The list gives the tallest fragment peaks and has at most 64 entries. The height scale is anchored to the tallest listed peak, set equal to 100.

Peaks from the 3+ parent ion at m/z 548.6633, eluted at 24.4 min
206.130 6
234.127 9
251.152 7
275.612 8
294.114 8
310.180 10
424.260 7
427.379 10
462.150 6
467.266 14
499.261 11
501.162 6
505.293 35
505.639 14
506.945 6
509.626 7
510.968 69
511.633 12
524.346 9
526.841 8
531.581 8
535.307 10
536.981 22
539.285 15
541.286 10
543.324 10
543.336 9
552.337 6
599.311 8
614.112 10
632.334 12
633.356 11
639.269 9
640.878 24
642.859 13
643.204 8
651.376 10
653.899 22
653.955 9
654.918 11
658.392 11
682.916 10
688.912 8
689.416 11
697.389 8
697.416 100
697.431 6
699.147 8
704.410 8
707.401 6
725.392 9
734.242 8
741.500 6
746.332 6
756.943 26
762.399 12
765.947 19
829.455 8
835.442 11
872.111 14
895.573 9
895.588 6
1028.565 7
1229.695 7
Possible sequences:
  LHSSAPRPGARVALVL (prob. 0.99)
Modifications: none
Calculated mass: 1642.9631 Da
Mass error: +3.0 ppm
Bond coverage: 8 of 15
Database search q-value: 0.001
Observed mass: 1642.968 Da
Residues whose order the peaks leave open: S4-R7, P8-G9, A10-V12, A13-L14
Assigned peaks:
y7: 741.50
y9: 895.57
y13(2+): 653.90
y14(2+): 697.42
y15(2+): 765.95
y15(3+): 510.97
b2: 251.15
b12: 1229.70
b14(2+): 707.40
b15(2+): 756.94
y14-NH3(2+): 688.91
y14-NH3(2+) isotope: 689.42

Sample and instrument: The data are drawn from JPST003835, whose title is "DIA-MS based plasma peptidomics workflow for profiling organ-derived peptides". The specimen is from Mus musculus. Sample details: material: liver; extract: endogenous peptide extract. Enzyme field: none; sample not digested. MS/MS acquired on timsTOF HT.